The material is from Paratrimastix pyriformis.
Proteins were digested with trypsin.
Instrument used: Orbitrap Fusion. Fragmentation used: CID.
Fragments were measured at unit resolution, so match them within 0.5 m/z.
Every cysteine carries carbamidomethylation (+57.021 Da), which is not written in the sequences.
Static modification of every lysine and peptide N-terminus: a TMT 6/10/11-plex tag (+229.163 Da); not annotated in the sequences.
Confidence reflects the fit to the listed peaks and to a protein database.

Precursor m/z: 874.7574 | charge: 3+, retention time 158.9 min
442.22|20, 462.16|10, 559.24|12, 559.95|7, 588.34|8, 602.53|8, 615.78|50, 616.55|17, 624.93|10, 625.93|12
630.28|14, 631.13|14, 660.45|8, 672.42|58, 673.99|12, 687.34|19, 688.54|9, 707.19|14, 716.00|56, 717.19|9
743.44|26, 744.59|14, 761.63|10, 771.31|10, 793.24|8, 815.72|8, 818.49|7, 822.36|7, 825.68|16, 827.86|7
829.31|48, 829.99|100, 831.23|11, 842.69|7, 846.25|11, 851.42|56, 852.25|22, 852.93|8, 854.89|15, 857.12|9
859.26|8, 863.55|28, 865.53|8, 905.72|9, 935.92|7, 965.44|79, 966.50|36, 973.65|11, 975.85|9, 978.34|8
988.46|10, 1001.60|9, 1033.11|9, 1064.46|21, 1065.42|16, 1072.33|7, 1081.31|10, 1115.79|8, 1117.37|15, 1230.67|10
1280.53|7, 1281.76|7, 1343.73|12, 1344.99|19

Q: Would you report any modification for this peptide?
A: No, there is none to report.

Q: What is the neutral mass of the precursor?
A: The neutral mass is 2621.250 Da, from (m/z − 1.00728) × 3.

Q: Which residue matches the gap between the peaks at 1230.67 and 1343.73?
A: The gap equals 113.06 and corresponds to leucine or isoleucine (L/I), which has a residue mass of 113.08.

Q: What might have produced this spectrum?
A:
1. EASAVWDELLSQVNPEYGDDR	secure

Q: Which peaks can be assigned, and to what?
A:
m/z 462.16: y4
m/z 851.42: y7
m/z 965.44: y8
m/z 1064.46: y9
m/z 588.34: b4
m/z 687.34: b5
m/z 988.46: b7
m/z 1230.67: b9
m/z 615.78: b9^2
m/z 1343.73: b10
m/z 672.42: b10^2
m/z 716.00: b11^2
m/z 829.31: b13^2
m/z 1081.31: b17^2
m/z 852.25: y7 isotope
m/z 966.50: y8 isotope
m/z 1065.42: y9 isotope

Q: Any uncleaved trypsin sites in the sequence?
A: Count: 0.

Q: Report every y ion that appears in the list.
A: y4, y7, y8 and y9.

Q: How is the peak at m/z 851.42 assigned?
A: Ion: y7. m/z: 851.42. Corresponds to the last 7 residues (PEYGDDR), charge 1+.